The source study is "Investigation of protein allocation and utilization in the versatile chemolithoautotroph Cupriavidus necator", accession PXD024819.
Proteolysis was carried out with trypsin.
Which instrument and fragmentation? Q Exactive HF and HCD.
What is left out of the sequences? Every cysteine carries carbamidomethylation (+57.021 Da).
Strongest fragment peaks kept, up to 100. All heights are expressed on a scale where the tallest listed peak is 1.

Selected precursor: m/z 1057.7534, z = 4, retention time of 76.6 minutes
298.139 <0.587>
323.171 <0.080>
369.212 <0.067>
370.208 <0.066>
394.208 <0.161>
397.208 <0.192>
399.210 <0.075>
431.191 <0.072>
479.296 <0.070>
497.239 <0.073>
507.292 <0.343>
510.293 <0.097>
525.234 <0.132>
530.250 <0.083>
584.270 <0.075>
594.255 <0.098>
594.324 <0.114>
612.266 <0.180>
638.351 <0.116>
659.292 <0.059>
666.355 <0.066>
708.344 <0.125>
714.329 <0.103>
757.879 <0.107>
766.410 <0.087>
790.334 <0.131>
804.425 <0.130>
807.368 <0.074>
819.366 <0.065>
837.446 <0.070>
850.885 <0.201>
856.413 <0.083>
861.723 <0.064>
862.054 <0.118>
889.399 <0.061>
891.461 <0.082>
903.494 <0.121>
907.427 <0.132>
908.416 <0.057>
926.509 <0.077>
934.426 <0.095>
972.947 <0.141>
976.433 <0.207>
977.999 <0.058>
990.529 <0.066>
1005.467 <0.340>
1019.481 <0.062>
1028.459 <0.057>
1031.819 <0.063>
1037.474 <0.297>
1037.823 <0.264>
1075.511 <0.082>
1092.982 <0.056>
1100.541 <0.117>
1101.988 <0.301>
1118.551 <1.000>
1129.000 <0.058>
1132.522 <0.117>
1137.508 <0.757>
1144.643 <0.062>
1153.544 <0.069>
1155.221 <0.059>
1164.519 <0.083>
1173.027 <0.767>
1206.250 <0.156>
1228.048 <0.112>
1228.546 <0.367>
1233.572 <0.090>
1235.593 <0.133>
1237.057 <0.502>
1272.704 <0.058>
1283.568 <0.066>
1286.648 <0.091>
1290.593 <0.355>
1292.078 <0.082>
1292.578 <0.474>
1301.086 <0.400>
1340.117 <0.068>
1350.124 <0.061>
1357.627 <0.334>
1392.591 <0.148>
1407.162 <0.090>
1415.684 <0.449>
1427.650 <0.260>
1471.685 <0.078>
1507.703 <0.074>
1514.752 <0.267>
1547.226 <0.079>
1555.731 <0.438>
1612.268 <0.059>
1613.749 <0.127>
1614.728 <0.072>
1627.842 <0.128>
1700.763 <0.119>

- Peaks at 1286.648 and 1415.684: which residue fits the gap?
  That is a gap of 129.036, so it matches glutamate (E) (residue mass 129.043).

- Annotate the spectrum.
  399.21 y3 +SHR
530.25 y4 +M
659.29 y5 +E
790.33 y6 +M
889.40 y7 +V
976.43 y8 +S
1075.51 y9 +V
1132.52 y10 +G
1233.57 y11 +T
1290.59 y12 +G
1427.65 y13 +H
714.33 y13^2
807.37 y14^2 +W
1700.76 y15 +S
850.89 y15^2
907.43 y16^2 +L
972.95 y17^2 +M
1037.47 y18^2 +E
1101.99 y19^2 +E
1137.51 y20^2 +A
1173.03 y21^2 +A
1237.06 y22^2 +Q
1301.09 y23^2 +Q
1357.63 y24^2 +L
1407.16 y25^2 +V
1471.69 y26^2 +E
1555.73 y28^2 +PA
1612.27 y29^2 +L
1206.25 y34^3
525.23 b4
612.27 b5 +S
934.43 b9
1005.47 b10 +A
1118.55 b11 +L
1286.65 b13 +PA
1415.68 b14 +E
1514.75 b15 +V
1627.84 b16 +L
1028.46 y18-H2O^2
1092.98 y19-H2O^2
1129.00 y20-NH3^2
1164.52 y21-NH3^2
1228.05 y22-H2O^2
1228.55 y22-NH3^2
1292.08 y23-H2O^2
1292.58 y23-NH3^2
1547.23 y28-NH3^2
594.26 b5-H2O
1100.54 b11-H2O
497.24 a4
584.27 a5
298.14 int PAE
323.17 int PGPA
370.21 int LQQ
394.21 int PGPAA
397.21 int PAEV
507.29 int PGPAAL
510.29 int PAEVL
638.35 int PAEVLQ

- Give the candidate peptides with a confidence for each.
  1. VYN(deam)FSPGPAALPAEVLQQAAEEMLSWHGTGVSVMEMSHR (very likely, 95%)

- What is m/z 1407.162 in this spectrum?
  The m/z 1407.162 peak is y25^2, meaning the last 25 residues (VLQQAAEEMLSWHGTGVSVMEMSHR), charge 2+.